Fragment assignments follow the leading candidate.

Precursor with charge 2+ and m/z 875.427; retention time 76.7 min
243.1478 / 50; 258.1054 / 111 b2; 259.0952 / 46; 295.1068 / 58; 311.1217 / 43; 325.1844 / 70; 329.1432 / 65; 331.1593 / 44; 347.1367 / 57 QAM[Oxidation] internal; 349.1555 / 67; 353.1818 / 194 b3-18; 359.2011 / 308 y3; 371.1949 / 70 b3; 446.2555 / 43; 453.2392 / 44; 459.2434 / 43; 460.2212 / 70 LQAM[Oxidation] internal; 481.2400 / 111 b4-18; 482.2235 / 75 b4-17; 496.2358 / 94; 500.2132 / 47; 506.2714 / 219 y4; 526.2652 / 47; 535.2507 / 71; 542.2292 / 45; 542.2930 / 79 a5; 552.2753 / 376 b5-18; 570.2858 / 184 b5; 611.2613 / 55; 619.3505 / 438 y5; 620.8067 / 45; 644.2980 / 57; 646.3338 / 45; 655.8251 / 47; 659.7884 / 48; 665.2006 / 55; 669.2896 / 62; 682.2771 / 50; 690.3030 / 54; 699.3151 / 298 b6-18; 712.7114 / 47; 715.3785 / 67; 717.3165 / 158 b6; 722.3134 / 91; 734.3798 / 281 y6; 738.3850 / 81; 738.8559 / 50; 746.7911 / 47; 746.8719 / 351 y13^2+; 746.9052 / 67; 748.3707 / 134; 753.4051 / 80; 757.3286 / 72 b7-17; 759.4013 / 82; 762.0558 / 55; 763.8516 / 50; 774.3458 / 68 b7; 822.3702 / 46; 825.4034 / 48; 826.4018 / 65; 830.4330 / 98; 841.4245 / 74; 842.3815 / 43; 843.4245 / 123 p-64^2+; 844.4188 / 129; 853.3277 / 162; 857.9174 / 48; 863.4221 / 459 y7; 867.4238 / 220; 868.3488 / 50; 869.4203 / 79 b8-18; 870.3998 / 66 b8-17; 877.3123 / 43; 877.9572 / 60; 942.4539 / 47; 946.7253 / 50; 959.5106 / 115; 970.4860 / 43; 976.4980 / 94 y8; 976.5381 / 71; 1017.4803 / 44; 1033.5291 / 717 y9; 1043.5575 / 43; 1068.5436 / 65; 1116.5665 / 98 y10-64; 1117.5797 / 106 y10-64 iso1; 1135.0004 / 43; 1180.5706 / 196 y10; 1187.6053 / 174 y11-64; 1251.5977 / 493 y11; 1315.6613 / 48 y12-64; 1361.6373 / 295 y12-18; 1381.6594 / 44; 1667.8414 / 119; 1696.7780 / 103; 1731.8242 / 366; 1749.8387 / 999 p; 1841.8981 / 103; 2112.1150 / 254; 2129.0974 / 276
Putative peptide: EQLQAM[Oxidation]GLEDLFSPR
Estimated probability: 0.50
Other contenders: EQLQAM[Oxidation]GLEDIFSPR (0.50)
Neutral mass: 1748.839 Da

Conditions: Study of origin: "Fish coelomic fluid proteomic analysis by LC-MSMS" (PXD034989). Proteins were proteolysed with trypsin. What were the spectra measured on? timsTOF Pro.